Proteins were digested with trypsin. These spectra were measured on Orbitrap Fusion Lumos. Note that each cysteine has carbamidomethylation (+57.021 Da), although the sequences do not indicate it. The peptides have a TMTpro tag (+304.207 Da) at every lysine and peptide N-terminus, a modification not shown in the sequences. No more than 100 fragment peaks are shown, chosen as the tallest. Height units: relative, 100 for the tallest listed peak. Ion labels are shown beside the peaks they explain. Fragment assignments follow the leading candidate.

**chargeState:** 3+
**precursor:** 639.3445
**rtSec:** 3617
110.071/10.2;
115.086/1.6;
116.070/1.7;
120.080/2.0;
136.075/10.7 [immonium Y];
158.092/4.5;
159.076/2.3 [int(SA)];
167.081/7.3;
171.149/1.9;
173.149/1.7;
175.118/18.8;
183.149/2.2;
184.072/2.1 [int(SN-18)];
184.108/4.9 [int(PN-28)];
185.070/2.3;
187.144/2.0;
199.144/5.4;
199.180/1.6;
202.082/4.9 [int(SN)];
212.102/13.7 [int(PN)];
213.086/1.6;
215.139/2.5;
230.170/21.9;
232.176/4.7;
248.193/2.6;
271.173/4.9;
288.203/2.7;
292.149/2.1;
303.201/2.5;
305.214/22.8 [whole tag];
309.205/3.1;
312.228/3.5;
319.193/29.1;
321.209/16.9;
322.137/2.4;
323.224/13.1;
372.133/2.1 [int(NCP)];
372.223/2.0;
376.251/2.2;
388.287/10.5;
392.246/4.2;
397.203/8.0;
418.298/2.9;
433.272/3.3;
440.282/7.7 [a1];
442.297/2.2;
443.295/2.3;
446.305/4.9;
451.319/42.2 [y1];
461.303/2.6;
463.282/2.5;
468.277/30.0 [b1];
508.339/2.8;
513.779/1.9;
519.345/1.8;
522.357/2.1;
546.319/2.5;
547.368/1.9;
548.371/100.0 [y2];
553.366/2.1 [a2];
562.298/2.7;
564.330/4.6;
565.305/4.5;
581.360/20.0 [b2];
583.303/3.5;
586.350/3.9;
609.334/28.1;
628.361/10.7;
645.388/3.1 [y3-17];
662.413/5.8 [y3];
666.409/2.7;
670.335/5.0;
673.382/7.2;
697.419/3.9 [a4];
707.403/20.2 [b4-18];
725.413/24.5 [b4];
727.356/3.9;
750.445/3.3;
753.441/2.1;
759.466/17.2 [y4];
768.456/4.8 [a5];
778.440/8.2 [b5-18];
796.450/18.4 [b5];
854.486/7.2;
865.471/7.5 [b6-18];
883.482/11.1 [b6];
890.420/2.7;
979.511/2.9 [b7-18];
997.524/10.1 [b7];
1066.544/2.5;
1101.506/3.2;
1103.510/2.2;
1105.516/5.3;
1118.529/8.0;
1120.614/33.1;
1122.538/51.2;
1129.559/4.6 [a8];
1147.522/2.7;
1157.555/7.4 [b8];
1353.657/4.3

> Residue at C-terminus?
K (lysine).

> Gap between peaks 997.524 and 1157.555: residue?
The gap comes to 160.031. The residue that fits is cysteine (C) with carbamidomethylation, residue mass 160.031.

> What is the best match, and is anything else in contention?
YLGSASNCPNPK (99%)

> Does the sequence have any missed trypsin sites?
Count: 0.

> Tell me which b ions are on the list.
b1, b2, b4, b5, b6, b7 and b8.